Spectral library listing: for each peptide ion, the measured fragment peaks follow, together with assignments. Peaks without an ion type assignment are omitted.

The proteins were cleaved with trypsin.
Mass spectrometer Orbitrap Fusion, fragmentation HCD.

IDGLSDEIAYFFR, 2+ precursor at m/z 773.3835
229.1187(35) [b2]
286.1402(78) [b3]
703.3593(63) [y5]
927.4698(26) [y7-18]
945.4794(38) [y7]
1060.5035(32) [y8]
1147.5426(100) [y9]
1432.6787(42) [y12]
Posterior probability: 99%

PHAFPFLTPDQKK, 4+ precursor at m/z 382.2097
129.1023(21) [y1-18]
130.0863(9) [y1-17]
147.1127(11) [y1]
193.6236(8) [y3-17^2]
213.0867(10) [int. PD]
217.1330(13) [int. FP-28]
235.1191(100) [b2]
245.1281(9) [int. FP]
306.1558(31) [b3]
308.1766(16) [y5^2]
341.1454(24) [int. PDQ]
358.7006(9) [y6^2]
362.2067(9) [int. FLT]
386.2390(9) [y3-17]
425.2296(15) [a4]
453.2237(39) [b4]
550.2784(11) [b5]
615.3484(33) [y5]
716.3969(10) [y6]
Posterior probability: 99%

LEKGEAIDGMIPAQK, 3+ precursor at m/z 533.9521
147.1130(9) [y1]
222.1341(9) [y4^2]
257.1613(14) [y2-18]
258.1447(23) [y2-17]
275.1715(14) [y2]
297.1563(21) [int. PAQ]
346.2088(13) [y3]
443.2623(100) [y4]
556.3465(21) [y5]
628.3313(28) [b6]
744.4081(14) [y7]
859.4349(14) [y8]
1026.4862(9) [b10-18]
1044.4991(11) [b10]
Posterior probability: 99%

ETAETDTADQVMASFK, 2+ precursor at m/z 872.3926
213.0877(81) [b2-18]
284.1242(60) [b3-18]
302.1341(61) [b3]
381.2153(37) [y3]
452.2512(66) [y4]
810.4217(39) [y7]
925.4451(66) [y8]
1097.5260(67) [y10]
1212.5579(77) [y11]
1313.6044(100) [y12]
Posterior probability: 99%

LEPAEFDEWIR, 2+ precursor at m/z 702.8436
141.1023(40) [int. PA-28]
159.0914(5) [W immonium]
169.0972(51) [int. PA]
173.0923(6) [int. AE-28]
175.1190(31) [y1]
201.0867(9) [int. AE]
215.1391(53) [a2]
243.1340(24) [b2]
245.0772(9) [int. DE]
271.1770(6) [y2-17]
288.2040(7) [y2]
298.1400(37) [int. EPA]
445.2109(6) [int. PAEF]
474.2832(18) [y3]
581.7809(52) [y9^2]
603.3254(44) [y4]
718.3521(39) [y5]
865.4206(73) [y6]
976.4541(8) [y7-18]
994.4620(100) [y7]
1065.4994(88) [y8]
1162.5511(95) [y9]
Posterior probability: 99%

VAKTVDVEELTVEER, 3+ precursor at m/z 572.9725
158.0923(9) [y1-17]
173.1286(20) [int. TV-28]
175.1192(33) [y1]
187.1077(9) [int. VD-28]
187.1442(9) [int. LT-28]
197.1281(11) [int. LT-18]
200.1396(8) [int. AK]
201.1231(17) [int. TV]
215.1025(6) [int. VD]
215.1394(22) [int. LT]
229.1188(15) [int. VE]
241.0821(10) [int. EE-18]
259.0926(12) [int. EE]
304.1623(36) [y2]
316.1495(7) [int. TVD]
382.2440(8) [b4-18]
433.2044(42) [y3]
481.3129(8) [b5-18]
532.2729(47) [y4]
614.3506(27) [b6]
633.3209(100) [y5]
713.4191(19) [b7]
729.3721(6) [y6-17]
746.4038(45) [y6]
857.4341(11) [y7-18]
875.4477(30) [y7]
971.5046(14) [b9]
Posterior probability: 99%